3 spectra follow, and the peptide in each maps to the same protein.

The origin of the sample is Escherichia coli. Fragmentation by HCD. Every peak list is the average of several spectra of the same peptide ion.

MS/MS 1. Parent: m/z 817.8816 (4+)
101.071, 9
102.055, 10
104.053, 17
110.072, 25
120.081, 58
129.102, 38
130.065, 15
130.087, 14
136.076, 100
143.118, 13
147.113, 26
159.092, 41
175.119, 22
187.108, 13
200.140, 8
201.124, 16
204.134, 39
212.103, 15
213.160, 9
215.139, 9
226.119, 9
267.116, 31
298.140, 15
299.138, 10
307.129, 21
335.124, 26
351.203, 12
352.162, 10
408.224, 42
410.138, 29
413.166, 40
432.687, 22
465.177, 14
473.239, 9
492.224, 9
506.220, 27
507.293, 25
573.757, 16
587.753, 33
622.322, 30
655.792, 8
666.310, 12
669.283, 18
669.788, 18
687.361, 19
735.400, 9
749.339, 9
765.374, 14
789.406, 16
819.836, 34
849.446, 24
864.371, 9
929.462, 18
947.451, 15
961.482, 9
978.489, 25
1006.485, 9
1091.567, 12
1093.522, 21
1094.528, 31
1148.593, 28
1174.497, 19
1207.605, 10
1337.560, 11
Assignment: HDVHM(+15.99)IDFYYWDISGPGAGLENIDVGFGK, probability 99%
Labelled peaks:
136.076	imm. Y
120.081	imm. F
408.224	y4
159.092	imm. W
204.134	y2
129.102	y1-H2O
819.836	b12++
587.753	b9++
622.322	y6
1148.593	y11
506.220	b8++
147.113	y1
507.293	y5
110.072	imm. H
978.489	y9
849.446	y8
432.687	b7++
687.361	y14++
1174.497	b9
669.788	b10++ isotope
669.283	b10++
104.053	imm. M
201.124	int IS
212.103	int GPG
130.087	y1-NH3
465.177	int YWD
187.108	y2-NH3
351.203	y3
1091.567	y10
1337.560	b10
102.055	imm. E
352.162	b3
299.138	int SGPG
226.119	int PGA
735.400	y7
864.371	b7
749.339	b6

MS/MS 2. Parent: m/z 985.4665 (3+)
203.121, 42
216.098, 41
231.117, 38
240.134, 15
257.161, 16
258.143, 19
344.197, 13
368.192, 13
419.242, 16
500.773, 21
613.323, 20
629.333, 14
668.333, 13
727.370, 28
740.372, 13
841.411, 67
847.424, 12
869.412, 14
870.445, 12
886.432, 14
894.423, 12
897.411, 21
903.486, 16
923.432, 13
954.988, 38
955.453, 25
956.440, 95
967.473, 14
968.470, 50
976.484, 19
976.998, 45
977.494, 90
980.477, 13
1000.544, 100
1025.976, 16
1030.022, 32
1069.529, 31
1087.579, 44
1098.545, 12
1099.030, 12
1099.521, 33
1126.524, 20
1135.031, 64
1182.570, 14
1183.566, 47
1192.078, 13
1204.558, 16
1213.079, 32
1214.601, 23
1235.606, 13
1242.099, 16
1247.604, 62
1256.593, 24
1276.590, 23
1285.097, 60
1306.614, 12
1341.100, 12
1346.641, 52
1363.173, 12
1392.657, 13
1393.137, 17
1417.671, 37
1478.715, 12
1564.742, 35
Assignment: GLSQGSGVAFDNEKFAYNIN(+0.98)NNGHMLR, probability 90%
Labelled peaks:
956.440	y8
841.411	y7
1135.031	y19++
1247.604	y22-H2O++
1285.097	y23++
1346.641	y11
968.470	y16++
1183.566	y10
216.098	int SQ
1417.671	y12
1564.742	y13
1099.521	y18++
1213.079	y21++
1069.529	y9
727.370	y6
1256.593	y22++
1276.590	y23-NH3++
613.323	y5
1126.524	y19-NH3++
258.143	b3
1393.137	y25++ isotope
419.242	y3
1025.976	y17++
1204.558	y21-NH3++
240.134	b3-H2O
886.432	b17++
740.372	b9-NH3
368.192	b4-H2O
668.333	b8-H2O
1392.657	y25++

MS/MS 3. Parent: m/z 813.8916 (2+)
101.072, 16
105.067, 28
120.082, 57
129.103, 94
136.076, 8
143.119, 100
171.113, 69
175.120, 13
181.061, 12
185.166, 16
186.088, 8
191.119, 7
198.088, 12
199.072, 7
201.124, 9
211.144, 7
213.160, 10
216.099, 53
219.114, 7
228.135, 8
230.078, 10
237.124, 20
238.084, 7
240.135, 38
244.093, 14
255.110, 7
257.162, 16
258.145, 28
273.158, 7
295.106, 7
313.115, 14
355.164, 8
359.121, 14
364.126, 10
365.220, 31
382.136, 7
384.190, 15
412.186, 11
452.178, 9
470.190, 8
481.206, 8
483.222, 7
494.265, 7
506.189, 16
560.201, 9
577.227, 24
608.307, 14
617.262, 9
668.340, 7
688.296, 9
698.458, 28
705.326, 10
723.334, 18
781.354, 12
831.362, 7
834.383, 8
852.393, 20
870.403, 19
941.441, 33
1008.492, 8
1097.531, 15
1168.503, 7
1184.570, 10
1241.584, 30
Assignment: GLSQGSGVAFDNEKFA, probability 99%
Labelled peaks:
143.119	a2
171.113	b2
120.082	imm. F
216.099	int SQ
240.135	b3-H2O
941.441	y8
365.220	y3
1241.584	y12
258.145	b3
237.124	y2
852.393	y7-H2O
870.403	y7
723.334	y6
506.189	int FDNE
101.072	imm. Q
1097.531	y10
244.093	int NE
608.307	y5
359.121	int DNE
198.088	int SQ-H2O
1184.570	y11
705.326	y6-H2O
230.078	int DN
201.124	int LS
186.088	int QG
228.135	int GVA
668.340	b8-H2O
219.114	y2-H2O
494.265	y4

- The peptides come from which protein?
  Maltoporin (lamB, P02943).

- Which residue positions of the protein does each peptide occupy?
  HDVHMIDFYYWDISGPGAGLENIDVGFGK (135-163), GLSQGSGVAFDNEKFA (270-285), GLSQGSGVAFDNEKFAYNINNNGHMLR (270-296).

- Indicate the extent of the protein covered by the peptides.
  covered=56; length=446 residues; coverage=13%